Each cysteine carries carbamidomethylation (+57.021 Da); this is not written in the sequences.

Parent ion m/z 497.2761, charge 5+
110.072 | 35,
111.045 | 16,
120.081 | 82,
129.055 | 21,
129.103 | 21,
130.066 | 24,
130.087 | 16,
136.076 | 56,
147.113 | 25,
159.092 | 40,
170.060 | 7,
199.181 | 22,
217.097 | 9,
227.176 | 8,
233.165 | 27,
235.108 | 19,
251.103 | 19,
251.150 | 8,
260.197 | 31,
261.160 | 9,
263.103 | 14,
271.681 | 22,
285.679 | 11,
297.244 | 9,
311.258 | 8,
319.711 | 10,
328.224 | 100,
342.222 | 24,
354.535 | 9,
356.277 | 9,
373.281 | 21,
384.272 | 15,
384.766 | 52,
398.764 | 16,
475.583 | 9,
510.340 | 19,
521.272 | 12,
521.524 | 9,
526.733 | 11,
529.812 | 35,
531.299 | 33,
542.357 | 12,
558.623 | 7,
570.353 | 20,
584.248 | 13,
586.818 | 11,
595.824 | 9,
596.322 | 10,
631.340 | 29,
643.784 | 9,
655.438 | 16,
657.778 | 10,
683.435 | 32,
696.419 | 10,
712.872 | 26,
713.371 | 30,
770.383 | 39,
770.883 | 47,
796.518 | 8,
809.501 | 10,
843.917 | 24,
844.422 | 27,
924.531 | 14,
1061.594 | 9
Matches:
- RKVWLLFDYAEHDLWHIIK (very strong, 99%)
Molecular formula: C121H176N30O27; Monoisotopic mass: 2481.3321 Da; Matched intensity: 74%; Bond coverage: 16 of 18
Fragment matches:
110.072 | 35 <imm(H)>,
111.045 | 16 <?>,
120.081 | 82 <imm(F)>,
129.055 | 21 <?>,
129.103 | 21 <y1-H2O>,
130.066 | 24 <?>,
130.087 | 16 <y1-NH3>,
136.076 | 56 <imm(Y)>,
147.113 | 25 <y1>,
159.092 | 40 <imm(W)>,
170.060 | 7 <?>,
199.181 | 22 <LL-CO internal>,
217.097 | 9 <?>,
227.176 | 8 <LL internal>,
233.165 | 27 <LF-CO internal>,
235.108 | 19 <YA internal>,
251.103 | 19 <?>,
251.150 | 8 <HI internal>,
260.197 | 31 <y2>,
261.160 | 9 <LF internal>,
263.103 | 14 <FD internal>,
271.681 | 22 <?>,
285.679 | 11 <b4++>,
297.244 | 9 <?>,
311.258 | 8 <?>,
319.711 | 10 <?>,
328.224 | 100 <?>,
342.222 | 24 <b5++>,
354.535 | 9 <y8+++>,
356.277 | 9 <a3>,
373.281 | 21 <y3>,
384.272 | 15 <b3>,
384.766 | 52 <?>,
398.764 | 16 <b6++>,
475.583 | 9 <y11+++>,
510.340 | 19 <y4>,
521.272 | 12 <?>,
521.524 | 9 <?>,
526.733 | 11 <?>,
529.812 | 35 <b8++>,
531.299 | 33 <y8++>,
542.357 | 12 <a4>,
558.623 | 7 <b13+++>,
570.353 | 20 <b4>,
584.248 | 13 <?>,
586.818 | 11 <y9-H2O++>,
595.824 | 9 <y9++>,
596.322 | 10 <y9++ isotope>,
631.340 | 29 <y10++>,
643.784 | 9 <?>,
655.438 | 16 <a5>,
657.778 | 10 <?>,
683.435 | 32 <b5>,
696.419 | 10 <y5>,
712.872 | 26 <y11++>,
713.371 | 30 <y11++ isotope>,
770.383 | 39 <y12++>,
770.883 | 47 <y12++ isotope>,
796.518 | 8 <b6>,
809.501 | 10 <y6>,
843.917 | 24 <y13++>,
844.422 | 27 <y13++ isotope>,
924.531 | 14 <y7>,
1061.594 | 9 <y8>

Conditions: The material is from Homo sapiens. Note that fragmentation was by HCD.